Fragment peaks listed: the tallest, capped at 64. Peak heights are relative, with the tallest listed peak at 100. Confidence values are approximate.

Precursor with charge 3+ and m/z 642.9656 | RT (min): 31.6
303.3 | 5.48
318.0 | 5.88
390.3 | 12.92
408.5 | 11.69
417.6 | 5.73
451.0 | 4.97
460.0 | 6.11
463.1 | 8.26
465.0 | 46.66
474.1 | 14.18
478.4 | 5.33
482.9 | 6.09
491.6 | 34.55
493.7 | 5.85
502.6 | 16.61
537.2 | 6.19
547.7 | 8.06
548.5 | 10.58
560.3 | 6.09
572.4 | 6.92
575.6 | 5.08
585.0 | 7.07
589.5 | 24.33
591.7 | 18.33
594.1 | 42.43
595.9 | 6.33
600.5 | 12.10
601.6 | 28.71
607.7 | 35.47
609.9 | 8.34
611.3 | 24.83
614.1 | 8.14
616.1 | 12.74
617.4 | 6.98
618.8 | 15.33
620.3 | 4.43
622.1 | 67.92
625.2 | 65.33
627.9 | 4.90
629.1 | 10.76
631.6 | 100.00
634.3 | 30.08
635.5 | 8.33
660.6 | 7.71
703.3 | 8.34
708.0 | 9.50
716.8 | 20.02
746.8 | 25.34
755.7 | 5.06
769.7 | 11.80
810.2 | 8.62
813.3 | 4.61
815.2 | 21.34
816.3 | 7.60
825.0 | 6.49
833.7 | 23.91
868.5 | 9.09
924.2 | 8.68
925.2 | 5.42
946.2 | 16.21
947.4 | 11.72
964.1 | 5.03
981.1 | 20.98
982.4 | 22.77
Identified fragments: y2 303.3, y3 390.3, b8-H2O++ 465.0, b8++ 474.1, y8++ 491.6, b9++ 502.6, b4 560.3, y10++ 591.7, b5 617.4, b13++ 769.7, y6 810.2
First choice: [TMT6plex]-AGSDGESIGNC[Carbamidomethyl]P[Oxidation]FSQR
Confidence: toss-up
Other candidates: n/a
Measured neutral mass: 1925.875 Da

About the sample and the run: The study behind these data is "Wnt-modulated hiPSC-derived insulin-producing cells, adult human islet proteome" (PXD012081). organism=Homo sapiens. Sample conditions: run type: fraction series; material: hiPSC-derived pancreatic endocrine cells and adult pancreatic islets (mixed in TMT pool); extract: basic pH reversed-phase peptide fraction. The enzyme used for digestion was trypsin. Instrument: Orbitrap Fusion; fragmentation: CID. MS2 resolution: low (0.5 m/z tolerance).